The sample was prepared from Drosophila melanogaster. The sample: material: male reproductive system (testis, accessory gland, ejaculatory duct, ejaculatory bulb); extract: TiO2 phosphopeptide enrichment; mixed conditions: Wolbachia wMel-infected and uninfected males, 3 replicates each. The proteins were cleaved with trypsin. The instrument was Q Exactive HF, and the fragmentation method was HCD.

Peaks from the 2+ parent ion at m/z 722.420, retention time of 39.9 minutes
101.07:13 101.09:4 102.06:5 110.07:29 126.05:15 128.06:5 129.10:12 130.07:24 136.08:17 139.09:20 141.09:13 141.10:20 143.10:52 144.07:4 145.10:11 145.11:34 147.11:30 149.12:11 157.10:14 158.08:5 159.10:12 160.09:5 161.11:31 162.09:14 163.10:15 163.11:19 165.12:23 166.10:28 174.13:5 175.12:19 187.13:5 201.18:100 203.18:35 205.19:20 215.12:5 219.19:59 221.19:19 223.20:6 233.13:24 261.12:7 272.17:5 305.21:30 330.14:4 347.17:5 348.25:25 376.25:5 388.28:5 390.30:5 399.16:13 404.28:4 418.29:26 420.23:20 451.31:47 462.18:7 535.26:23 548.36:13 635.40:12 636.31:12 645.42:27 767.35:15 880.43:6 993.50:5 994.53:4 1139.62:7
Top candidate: [iTRAQ8plex]-DDTMLLK[iTRAQ8plex] 90%
Modifications: an iTRAQ 8-plex tag on the N-terminus and an iTRAQ 8-plex tag on K7
Monoisotopic mass: 1442.8264 Da
Bond coverage: 6 of 6
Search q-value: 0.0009
Species: Drosophila melanogaster
Labelled peaks: 305.21 [tag ion], 420.23 [b1], 451.31 [y1], 535.26 [b2], 636.31 [b3], 767.35 [b4], 880.43 [b5], 993.50 [b6]